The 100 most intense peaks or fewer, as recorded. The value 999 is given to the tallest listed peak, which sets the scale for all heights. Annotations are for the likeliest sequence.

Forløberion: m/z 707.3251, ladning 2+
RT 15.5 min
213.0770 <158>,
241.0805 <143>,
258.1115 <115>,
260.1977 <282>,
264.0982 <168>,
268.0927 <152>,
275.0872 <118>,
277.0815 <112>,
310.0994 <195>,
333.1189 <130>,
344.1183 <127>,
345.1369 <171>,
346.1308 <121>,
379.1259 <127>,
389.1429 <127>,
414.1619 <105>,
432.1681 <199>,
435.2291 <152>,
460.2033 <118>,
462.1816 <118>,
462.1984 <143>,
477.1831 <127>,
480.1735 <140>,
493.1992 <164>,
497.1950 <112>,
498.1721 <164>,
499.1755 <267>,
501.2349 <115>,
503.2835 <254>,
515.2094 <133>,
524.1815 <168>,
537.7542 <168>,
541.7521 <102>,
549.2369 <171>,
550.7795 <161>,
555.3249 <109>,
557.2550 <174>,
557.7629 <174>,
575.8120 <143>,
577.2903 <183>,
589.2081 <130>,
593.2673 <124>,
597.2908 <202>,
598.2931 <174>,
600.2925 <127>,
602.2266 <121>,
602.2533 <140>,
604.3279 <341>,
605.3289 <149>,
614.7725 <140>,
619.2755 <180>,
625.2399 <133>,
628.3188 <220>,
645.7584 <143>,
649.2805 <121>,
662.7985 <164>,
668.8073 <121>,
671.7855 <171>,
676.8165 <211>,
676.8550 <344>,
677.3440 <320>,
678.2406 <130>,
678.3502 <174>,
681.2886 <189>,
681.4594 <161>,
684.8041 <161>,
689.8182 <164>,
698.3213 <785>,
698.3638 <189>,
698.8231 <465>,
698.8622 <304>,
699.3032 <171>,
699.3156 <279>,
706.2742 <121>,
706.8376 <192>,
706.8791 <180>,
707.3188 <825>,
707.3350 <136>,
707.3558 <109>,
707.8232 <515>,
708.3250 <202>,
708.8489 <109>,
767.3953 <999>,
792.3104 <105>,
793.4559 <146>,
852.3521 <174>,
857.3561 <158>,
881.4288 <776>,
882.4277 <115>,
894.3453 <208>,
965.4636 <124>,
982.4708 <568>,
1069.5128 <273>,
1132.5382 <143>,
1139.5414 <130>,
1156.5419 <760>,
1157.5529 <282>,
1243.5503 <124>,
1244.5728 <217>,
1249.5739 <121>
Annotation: y2 260.1977; y4 503.2835; y5 604.3279; y6 767.3953; y7 881.4288; y8 982.4708; y9 1069.5128; y10 1156.5419; b2 258.1115; b3 345.1369; b4 432.1681; y8-NH3 965.4636; y10-NH3 1139.5414; b2-NH3 241.0805; b4-H2O 414.1619; b5-H2O 515.2094; b7-H2O 792.3104; b8-NH3 894.3453; parent-H2O++ 698.3213; internal NYTN 493.1992; y5 13C 605.3289; parent-H2O++ 13C 698.8231; y7 13C 882.4277; y10 13C 1157.5529
Proposed peptide: [Acetyl]-QSSSTNYTNELK
Chance of being right: 90%
PTMs: acetylation on the N-terminus
Formula: C58H92N16O25
Calculated monoisotopic mass: 1412.6420 Da
Explained intensity: 37%
Bonds covered: 8 of 11
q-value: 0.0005
From protein: LIM domain and actin-binding protein 1 (LIMA1, Q9UHB6)
Neutral mass: 1412.636 Da

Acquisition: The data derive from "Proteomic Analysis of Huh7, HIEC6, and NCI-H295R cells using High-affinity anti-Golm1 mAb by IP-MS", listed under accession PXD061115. Organism(s): Homo sapiens. Recorded for this sample: strain: HIEC-6; treatment: control IgG pull-down; extract: immunoprecipitation. Proteins were subjected to digestion with trypsin. Acquired on Bruker Daltonics timsTOF series.